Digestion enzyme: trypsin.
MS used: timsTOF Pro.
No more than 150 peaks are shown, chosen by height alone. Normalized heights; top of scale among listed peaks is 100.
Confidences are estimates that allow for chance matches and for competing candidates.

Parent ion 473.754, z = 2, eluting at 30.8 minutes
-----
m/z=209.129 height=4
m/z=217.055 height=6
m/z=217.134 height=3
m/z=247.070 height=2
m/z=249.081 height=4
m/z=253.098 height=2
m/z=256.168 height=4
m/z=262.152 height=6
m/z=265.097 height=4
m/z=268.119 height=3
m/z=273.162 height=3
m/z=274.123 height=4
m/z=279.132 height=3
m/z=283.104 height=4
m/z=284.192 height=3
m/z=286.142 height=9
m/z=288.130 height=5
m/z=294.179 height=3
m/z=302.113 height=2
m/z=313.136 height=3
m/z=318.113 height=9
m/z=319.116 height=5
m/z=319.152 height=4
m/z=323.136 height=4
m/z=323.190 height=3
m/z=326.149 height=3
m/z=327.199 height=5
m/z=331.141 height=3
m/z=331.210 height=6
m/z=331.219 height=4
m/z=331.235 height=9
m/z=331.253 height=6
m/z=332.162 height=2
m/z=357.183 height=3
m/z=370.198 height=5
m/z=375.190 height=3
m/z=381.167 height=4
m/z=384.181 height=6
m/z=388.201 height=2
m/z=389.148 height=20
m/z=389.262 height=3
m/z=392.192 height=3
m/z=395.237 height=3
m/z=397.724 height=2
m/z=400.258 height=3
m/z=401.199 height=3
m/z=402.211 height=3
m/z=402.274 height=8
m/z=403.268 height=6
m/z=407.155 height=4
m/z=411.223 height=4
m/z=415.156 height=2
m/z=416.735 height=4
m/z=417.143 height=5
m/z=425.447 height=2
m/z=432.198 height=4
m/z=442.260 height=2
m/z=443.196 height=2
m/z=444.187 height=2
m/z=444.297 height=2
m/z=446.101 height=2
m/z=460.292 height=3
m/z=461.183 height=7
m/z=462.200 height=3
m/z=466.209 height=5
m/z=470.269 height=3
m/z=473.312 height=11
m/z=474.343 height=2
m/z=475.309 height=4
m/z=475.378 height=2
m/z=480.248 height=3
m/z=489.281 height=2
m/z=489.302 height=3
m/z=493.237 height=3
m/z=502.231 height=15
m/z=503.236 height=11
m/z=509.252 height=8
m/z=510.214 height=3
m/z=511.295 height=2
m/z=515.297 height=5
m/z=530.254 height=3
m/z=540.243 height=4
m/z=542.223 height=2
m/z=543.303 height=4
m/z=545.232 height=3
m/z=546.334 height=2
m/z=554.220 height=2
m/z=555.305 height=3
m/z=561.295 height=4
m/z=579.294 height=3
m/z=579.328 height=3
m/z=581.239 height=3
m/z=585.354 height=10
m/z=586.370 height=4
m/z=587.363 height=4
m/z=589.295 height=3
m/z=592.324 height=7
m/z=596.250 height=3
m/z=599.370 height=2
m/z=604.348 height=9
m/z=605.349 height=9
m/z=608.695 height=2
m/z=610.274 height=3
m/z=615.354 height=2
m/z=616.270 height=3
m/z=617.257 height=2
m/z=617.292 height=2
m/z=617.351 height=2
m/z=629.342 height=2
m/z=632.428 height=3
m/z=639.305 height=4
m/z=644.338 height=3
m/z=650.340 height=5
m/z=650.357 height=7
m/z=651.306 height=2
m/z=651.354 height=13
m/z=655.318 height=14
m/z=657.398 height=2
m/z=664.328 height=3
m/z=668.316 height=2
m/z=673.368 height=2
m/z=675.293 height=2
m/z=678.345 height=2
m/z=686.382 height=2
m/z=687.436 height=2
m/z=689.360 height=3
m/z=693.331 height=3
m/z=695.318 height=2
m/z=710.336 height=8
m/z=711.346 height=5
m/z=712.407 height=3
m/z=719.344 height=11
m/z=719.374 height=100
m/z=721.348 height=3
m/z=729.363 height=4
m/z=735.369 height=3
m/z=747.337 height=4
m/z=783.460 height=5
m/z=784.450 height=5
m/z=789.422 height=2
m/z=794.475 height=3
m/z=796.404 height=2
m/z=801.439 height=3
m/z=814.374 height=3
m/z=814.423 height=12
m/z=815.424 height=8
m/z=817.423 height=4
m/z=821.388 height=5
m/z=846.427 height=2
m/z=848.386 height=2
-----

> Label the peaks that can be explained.
331.24 → y3
402.27 → y4
604.35 → y6
719.37 → y7
416.74 → y8++
545.23 → b6
616.27 → b7
729.36 → b8
256.17 → internal AAI
274.12 → internal MAA
286.14 → internal GID
318.11 → internal DMA
389.15 → internal DMAA

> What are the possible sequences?
GGIDMAAIAK
Match confidence: 0.99

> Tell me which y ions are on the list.
y3, y4, y6, y7 and y8.

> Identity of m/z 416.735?
The ion observed at m/z 416.735 is y8++. It represents the last 8 residues (IDMAAIAK), charge 2+.